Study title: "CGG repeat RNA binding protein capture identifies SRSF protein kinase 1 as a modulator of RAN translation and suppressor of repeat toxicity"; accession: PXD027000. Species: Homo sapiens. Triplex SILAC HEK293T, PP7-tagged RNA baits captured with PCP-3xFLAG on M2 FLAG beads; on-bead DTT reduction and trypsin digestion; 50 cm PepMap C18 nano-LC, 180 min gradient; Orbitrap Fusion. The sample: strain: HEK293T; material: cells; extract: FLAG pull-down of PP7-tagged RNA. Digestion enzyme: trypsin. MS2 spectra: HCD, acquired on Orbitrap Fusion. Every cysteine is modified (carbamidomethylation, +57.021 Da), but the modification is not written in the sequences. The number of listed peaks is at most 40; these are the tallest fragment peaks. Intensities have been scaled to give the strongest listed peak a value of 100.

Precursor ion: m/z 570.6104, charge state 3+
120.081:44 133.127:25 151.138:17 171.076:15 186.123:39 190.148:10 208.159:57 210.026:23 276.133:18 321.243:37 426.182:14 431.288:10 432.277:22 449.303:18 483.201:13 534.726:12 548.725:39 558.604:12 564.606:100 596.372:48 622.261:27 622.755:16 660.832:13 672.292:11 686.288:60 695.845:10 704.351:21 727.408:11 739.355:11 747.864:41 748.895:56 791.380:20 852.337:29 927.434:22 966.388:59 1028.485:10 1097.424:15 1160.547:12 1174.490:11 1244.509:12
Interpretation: QSSSSR[+6.0201]DDNMFQIGK[+4.0251]
P(correct): 0.99
Theoretical neutral mass: 1708.8084 Da
Matched intensity: 77%
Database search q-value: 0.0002
Protein match: Activated RNA polymerase II transcriptional coactivator p15 (SUB1, P53999)
Residues: 54-68
Order not fixed by the main ion series: S5-N9
Peak identities:
y1 151.14
y2 208.16
y3 321.24
y4 449.30
y5 596.37
y6 727.41
y11^2 660.83
y12^2 704.35
y13^2 747.86
y14^2 791.38
y1-18 133.13
y2-18 190.15
y4-18 431.29
y4-17 432.28
y13-17^2 739.36
b8-17 852.34
b8-18^2 426.18
b9-17 966.39
b9-18^2 483.20
b10-17 1097.42
b10-18^2 548.73
b11-18^2 622.26
b11-17^2 622.76
b12-18^2 686.29
precursor-18^3 564.61
int(FQ) 276.13
F immonium 120.08